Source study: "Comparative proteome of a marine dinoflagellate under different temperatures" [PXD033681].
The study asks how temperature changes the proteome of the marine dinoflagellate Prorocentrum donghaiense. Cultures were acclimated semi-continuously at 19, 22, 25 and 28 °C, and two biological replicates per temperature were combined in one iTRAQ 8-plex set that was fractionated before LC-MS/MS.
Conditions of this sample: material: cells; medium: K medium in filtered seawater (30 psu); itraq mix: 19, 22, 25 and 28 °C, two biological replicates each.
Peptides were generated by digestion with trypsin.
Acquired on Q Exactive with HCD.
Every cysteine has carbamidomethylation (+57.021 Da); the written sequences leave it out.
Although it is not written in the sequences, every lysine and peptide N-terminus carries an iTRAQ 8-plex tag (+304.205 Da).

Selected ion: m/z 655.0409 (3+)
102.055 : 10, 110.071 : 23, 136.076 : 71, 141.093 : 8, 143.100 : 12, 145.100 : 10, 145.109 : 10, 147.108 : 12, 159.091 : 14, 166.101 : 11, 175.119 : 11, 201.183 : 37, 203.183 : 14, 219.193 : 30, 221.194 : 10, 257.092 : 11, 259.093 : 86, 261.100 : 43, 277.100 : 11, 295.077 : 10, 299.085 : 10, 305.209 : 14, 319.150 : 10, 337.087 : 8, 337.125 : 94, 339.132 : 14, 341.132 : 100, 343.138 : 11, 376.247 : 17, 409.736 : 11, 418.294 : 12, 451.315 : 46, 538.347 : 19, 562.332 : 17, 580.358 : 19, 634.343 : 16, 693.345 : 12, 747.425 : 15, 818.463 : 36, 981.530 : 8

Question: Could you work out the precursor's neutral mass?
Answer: The calculation (m/z − 1.00728) × 3 returns 1962.101 Da.

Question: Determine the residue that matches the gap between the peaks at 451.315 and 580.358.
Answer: It works out to 129.043, which fits glutamate (E) (residue mass 129.043).

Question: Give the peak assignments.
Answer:
136.076 → imm Y
451.315 → y1
818.463 → b6
580.358 → y2
634.343 → b4
747.425 → b5
305.209 → whole tag
102.055 → imm E
981.530 → b7

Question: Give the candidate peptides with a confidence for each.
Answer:
* SQGGLAYAAFLEK: 0.99

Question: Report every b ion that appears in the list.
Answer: b4, b5, b6 and b7.

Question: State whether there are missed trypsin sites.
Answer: Zero.

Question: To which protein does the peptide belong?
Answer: Uncharacterized protein (PCOR1329_LOCUS7772, A0ABN9Q0X9, Prorocentrum cordatum), residues 392 to 404.